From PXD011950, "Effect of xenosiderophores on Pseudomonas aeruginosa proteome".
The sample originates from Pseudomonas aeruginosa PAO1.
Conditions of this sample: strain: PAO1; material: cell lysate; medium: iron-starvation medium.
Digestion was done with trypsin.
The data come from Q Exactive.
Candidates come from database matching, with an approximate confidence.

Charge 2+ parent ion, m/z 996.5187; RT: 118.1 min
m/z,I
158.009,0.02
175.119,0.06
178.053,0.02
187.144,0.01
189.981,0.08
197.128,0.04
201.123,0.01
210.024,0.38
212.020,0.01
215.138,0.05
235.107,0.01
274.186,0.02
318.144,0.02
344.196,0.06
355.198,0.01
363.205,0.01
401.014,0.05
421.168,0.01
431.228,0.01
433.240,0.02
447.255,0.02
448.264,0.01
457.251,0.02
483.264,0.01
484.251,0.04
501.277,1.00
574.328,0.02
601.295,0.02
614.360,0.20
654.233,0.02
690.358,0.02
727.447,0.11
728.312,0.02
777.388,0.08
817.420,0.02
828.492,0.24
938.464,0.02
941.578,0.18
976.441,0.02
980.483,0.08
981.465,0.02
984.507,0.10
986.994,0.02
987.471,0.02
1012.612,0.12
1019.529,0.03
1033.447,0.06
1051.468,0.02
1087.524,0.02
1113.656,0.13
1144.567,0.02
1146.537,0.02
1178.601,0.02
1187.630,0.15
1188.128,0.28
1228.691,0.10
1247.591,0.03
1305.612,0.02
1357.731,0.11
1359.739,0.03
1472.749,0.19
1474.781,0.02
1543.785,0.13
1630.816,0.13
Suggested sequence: LTFSADEDTALTLIPTQR
Reliability: secure, 99%
Lower-ranked matches: none close
Modified residues: none
Chemical formula: C87H142N22O31
Explained intensity: 64%
Backbone bonds with an ion: 14 of 17
Source protein: Enterochelin esterase N-terminal domain-containing protein (PA2452, Q9I130)
Position in protein: 97-114
Species: Pseudomonas aeruginosa
Explained peaks: 175.119 -> y1, 187.144 -> a2, 197.128 -> b2-H2O, 215.138 -> b2, 235.107 -> internal FS, 344.196 -> b3-H2O, 421.168 -> internal FSAD, 431.228 -> b4-H2O, 483.264 -> y4-H2O, 484.251 -> y4-NH3, 501.277 -> y4, 614.360 -> y5, 727.447 -> y6, 828.492 -> y7, 941.578 -> y8, 1012.612 -> y9, 1033.447 -> b10-H2O, 1051.468 -> b10, 1113.656 -> y10, 1146.537 -> b11-H2O, 1228.691 -> y11, 1247.591 -> b12-H2O, 1357.731 -> y12, 1472.749 -> y13, 1543.785 -> y14, 1630.816 -> y15